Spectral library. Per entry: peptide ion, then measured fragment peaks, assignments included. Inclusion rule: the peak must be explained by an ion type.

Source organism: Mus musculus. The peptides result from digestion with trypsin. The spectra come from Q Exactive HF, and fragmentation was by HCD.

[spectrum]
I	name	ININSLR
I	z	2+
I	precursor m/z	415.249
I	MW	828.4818
Product m/z	rel_int	Annotation
175.12	100.0	y1
200.14	23.5	a2
211.11	24.7	b2-NH3
228.14	48.7	b2
288.20	27.7	y2
375.23	21.3	y3
489.28	43.7	y4
602.36	57.5	y5
716.41	99.8	y6
Est. probability: 98%

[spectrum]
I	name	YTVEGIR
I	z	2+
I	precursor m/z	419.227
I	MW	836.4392
Product m/z	rel_int	Annotation
136.08	100.0	Y immonium
158.09	10.9	y1-NH3
175.12	58.0	y1
237.12	21.1	a2
247.11	9.0	b2-H2O
265.12	8.2	b2
345.22	17.0	y3
474.26	15.5	y4
573.34	31.0	y5
674.38	16.3	y6
Est. probability: 99%

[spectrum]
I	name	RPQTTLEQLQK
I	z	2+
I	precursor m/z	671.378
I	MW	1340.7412
Product m/z	rel_int	Annotation
129.10	100.0	y1-H2O
130.09	34.8	y1-NH3
147.11	45.6	y1
257.16	30.1	y2-H2O
258.14	47.4	y2-NH3
275.17	20.5	y2
388.25	14.7	y3
413.72	14.8	b7++
662.87	28.6	precursor-NH3++
697.40	24.3	b6
826.44	45.0	b7
954.50	61.4	b8
1039.59	37.0	a9
1067.59	40.7	b9
1195.65	20.9	b10
Est. probability: 99%